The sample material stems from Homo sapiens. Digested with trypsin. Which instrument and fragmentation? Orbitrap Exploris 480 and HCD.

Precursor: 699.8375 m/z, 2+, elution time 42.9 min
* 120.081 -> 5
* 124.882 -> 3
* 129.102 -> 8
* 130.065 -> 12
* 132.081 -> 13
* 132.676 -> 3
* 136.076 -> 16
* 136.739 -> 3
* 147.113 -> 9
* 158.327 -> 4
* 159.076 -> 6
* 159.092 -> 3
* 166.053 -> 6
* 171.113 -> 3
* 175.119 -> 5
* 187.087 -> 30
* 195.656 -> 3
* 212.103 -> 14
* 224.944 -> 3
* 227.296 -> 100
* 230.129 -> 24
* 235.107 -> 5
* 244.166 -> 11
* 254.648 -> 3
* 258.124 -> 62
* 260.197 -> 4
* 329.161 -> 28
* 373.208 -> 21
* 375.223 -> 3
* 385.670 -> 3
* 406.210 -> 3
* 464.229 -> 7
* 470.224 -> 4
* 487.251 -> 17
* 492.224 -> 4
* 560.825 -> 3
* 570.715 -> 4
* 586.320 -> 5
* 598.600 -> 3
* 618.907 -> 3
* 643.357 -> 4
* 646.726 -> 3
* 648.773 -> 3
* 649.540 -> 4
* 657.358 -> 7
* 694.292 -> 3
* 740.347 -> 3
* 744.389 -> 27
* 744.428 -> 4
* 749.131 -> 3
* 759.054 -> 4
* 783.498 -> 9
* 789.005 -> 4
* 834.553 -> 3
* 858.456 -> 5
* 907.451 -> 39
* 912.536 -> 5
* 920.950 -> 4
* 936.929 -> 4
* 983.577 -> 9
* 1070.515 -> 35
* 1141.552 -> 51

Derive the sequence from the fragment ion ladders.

Precursor: m/z 699.8375; charge: 2+; neutral mass: 1397.660 Da.

The y ladder begins at 19.018 (water plus a proton) and is read from the C-terminus:
y1 147.113: +128.095 = K
y3 373.208: +226.095 = maybe E + P; order not shown
y4 487.251: +114.043 = N
y5 586.320: +99.069 = V
y6 657.358: +71.038 = A
y7 744.389: +87.031 = S
y8 907.451: +163.062 = Y
y9 1070.515: +163.064 = Y
y10 1141.552: +71.037 = A
Taking the last y ion from MH+ leaves 257.12 = maybe A + W, or E + Q; order not shown

b series (read from the N-terminus; start 1.007, a proton):
b2 258.124: +257.117 = maybe A + W, or E + Q; order not shown
b3 329.161: +71.037 = A
b4 492.224: +163.063 = Y

That gives [gap 257.117]AYYSAVN[gap 226.095]K; these steps do not settle the rest.

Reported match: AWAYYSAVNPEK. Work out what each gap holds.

- AW: calculated 257.116, observed 257.117
- PE: calculated 226.095, observed 226.095
Total: 1397.662 Da calculated, 1397.660 Da from the precursor.

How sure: secure, 99%
Ions assigned: 147.113 -> y1+ | 373.208 -> y3+ | 487.251 -> y4+ | 586.320 -> y5+ | 657.358 -> y6+ | 744.389 -> y7+ | 907.451 -> y8+ | 1070.515 -> y9+ | 1141.552 -> y10+ | 258.124 -> b2+ | 329.161 -> b3+ | 492.224 -> b4+ | 129.102 -> y1-H2O+ | 470.224 -> y4-NH3+ | 230.129 -> a2+ | 464.229 -> a4+ | 159.076 -> int SA | 171.113 -> int AV | 212.103 -> int NP | 235.107 -> int AY | 136.076 -> imm Y | 159.092 -> imm W